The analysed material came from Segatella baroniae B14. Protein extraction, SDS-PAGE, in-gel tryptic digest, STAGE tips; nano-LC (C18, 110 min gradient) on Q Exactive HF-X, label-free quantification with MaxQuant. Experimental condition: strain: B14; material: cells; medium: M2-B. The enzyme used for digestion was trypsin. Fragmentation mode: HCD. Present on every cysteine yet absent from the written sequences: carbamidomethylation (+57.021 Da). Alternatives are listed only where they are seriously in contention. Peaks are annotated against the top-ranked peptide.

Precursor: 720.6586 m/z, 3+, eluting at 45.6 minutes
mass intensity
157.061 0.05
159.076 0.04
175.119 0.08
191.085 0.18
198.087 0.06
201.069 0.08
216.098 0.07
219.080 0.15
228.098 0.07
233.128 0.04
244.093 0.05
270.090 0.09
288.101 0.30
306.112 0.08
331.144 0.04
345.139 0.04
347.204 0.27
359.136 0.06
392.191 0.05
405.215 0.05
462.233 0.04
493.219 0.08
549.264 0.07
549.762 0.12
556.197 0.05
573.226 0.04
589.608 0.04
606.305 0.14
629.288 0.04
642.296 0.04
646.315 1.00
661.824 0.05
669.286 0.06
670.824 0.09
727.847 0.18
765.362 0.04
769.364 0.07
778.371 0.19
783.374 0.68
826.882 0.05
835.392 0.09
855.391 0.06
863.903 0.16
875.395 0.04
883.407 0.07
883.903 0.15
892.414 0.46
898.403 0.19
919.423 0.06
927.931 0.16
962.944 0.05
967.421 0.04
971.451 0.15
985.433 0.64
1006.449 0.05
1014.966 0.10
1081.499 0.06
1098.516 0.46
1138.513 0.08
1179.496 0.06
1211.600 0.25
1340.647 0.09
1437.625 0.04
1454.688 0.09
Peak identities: y1 +R at 175.119; y3 +AT at 347.204; y4 +D at 462.233; y5 +S at 549.264; y6 +P at 646.315; y7 +H at 783.374; y7++ at 392.191; y8 +D at 898.403; y9 +S at 985.433; y9++ at 493.219; y10 +L at 1098.516; y10++ at 549.762; y11 +L at 1211.600; y11++ at 606.305; y12 +E at 1340.647; y12++ at 670.824; y13 +N at 1454.688; y13++ at 727.847; y14++ +T at 778.371; y15++ +N at 835.392; y16++ +G at 863.903; y17++ +G at 892.414; y18++ +A at 927.931; y19++ +S at 971.451; y20++ +S at 1014.966; b2 +MS at 219.080; b3 +S at 306.112; y6-NH3 at 629.288; y7-H2O at 765.362; y9-H2O at 967.421; y10-NH3 at 1081.499; y12-H2O++ at 661.824; y14-H2O++ at 769.364; y15-NH3++ at 826.882; y16-NH3++ at 855.391; y17-H2O++ at 883.407; y17-NH3++ at 883.903; y18-NH3++ at 919.423; y19-NH3++ at 962.944; y20-NH3++ at 1006.449; b2-H2O at 201.069; b3-H2O at 288.101; b4-H2O at 359.136; a2 at 191.085; int. SA at 159.076; int. NT-H2O at 198.087; int. NT at 216.098; int. NE at 244.093; int. TNE at 345.139
Top hit: MSSAGGNTNELLSDHPSDATR (prob. 99%)
PTMs: none | Precursor error: -0.4 ppm | Intensity explained: 91% | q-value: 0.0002 | Neutral mass: 2158.954 Da | Residues the ladder does not order: A19-T20